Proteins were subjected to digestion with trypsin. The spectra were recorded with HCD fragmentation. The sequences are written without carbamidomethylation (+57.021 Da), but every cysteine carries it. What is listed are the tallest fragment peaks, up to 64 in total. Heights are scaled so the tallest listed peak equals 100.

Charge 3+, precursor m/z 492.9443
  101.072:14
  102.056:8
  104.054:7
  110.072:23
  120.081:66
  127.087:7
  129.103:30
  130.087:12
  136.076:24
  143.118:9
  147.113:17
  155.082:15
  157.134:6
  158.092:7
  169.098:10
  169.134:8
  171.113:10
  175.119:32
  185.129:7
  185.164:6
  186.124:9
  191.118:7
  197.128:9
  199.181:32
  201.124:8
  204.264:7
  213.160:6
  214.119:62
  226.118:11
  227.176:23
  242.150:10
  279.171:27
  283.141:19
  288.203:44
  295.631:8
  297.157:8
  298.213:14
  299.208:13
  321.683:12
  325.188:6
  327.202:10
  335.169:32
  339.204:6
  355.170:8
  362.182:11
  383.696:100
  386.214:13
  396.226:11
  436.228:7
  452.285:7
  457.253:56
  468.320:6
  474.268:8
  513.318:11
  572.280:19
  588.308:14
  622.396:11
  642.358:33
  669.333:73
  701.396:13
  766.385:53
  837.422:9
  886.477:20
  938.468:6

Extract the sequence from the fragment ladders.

The precursor has m/z 492.9443 and charge 3+, which gives a neutral mass of 1475.811 Da.

The y series goes from the C-terminus, and its starting value is water plus a proton (19.018):
y1 175.119: +156.101 = R
y3 386.214: +211.095 = a gap that fits N + P (order open)
y4 457.253: +71.039 = A
y5 572.280: +115.027 = D
y6 669.333: +97.053 = P
y7 766.385: +97.052 = P
y8 837.422: +71.037 = A
y9 938.468: +101.046 = T
Difference between MH+ and the last y ion: 538.35 = an unread stretch

b series read N-terminus first; origin at a proton (1.007):
b2 227.176: +226.169 = a mass that would fit L/I + L/I
b3 298.213: +71.037 = A
b5 468.320: +170.107 = a gap that fits A + V, or G + L/I (order open)

Joining the ladders at b 468.320 and y 938.468: 71.04 = A

Sequence with mass gaps: [gap 226.169]A[gap 170.107]ATAPPDA[gap 211.095]R.

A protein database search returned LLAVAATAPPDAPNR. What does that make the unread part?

226.169 Da is LL, whose residues add up to 226.168.
170.107 Da is VA, whose residues add up to 170.106.
211.095 Da is PN, whose residues add up to 211.096.
The peptide's calculated mass is 1475.810 Da.

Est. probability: 99%
Ion assignments: 143.118 [internal-AV-28], 157.134 [internal-LA-28], 158.092 [y1-17], 169.098 [internal-AP], 171.113 [internal-AV], 175.119 [y1], 185.129 [internal-LA], 199.181 [a2], 227.176 [b2], 242.150 [internal-AVA], 283.141 [internal-APN], 298.213 [b3], 335.169 [y6^2], 383.696 [y7^2], 386.214 [y3], 457.253 [y4], 468.320 [b5], 572.280 [y5], 622.396 [b7-18], 669.333 [y6], 766.385 [y7], 837.422 [y8], 938.468 [y9]